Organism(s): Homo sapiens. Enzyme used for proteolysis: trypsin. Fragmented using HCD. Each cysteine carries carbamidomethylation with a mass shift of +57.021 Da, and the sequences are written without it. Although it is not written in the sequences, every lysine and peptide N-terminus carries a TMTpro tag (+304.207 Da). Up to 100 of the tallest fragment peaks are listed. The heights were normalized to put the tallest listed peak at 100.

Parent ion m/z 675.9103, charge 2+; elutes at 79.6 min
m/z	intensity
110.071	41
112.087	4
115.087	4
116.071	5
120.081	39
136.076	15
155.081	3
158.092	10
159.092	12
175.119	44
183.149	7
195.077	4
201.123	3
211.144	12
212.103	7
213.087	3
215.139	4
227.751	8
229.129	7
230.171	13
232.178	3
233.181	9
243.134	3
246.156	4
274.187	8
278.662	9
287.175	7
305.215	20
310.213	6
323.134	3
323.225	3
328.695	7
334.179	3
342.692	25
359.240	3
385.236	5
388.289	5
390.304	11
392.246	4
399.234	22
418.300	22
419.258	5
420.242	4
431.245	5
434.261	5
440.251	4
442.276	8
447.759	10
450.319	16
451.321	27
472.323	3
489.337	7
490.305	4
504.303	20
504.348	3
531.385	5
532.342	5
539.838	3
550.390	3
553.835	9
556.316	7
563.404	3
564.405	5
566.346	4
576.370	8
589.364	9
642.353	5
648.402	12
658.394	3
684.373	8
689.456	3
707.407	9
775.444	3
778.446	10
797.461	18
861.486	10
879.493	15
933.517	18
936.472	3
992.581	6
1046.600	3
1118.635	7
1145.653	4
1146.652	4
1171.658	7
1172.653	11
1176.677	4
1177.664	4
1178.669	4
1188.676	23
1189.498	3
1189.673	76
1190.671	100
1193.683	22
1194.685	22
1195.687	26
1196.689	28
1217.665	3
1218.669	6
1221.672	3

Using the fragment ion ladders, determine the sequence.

The 2+ precursor ion, m/z 675.9103, has neutral mass 1349.806 Da.

y ions, from the C-terminus, starting at water plus a proton (19.018):
y1 175.119: +156.101 = R
y2 246.156: +71.037 = A
y3 359.240: +113.084 = L/I
y4 472.323: +113.083 = L/I
y 775.444: +303.121 = a gap that may be M(+15.99) + R (this step gives no order)
y 933.517: +158.073 = a gap that may be A + S, or G + T (this step gives no order)
MH+ - last y ion: 417.30 = L/I with the terminal +304.21

Reading from the N-terminal end, the b series starts at a proton (1.007):
b1 418.300: +417.293 = L/I with the terminal +304.21
b2 489.337: +71.037 = A
b3 576.370: +87.033 = S
b4 707.407: +131.037 = M
b5 778.446: +71.039 = A
b6 879.493: +101.047 = T
b7 992.581: +113.088 = L/I
From the final b ion to the whole peptide (MH+ minus water): 340.22 = a gap, not read here

Matched to LASMATLLAR, 1349.803 Da calc. The ladders do not distinguish L from I.

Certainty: near certain, 99%
Assignments: y(1) (175.119), b(1) (418.300), whole tag (305.215), y(9) (933.517), b(6) (879.493), a(1) (390.304), y(1)-NH3 (158.092), b(5) (778.446), b(6)-H2O (861.486), b(4) (707.407), b(3) (576.370), y(2)-NH3 (229.129), b(2) (489.337), b(7) (992.581), immonium R-NH3 (112.087), y(2) (246.156), y(7) (775.444), y(4) (472.323), y(3) (359.240)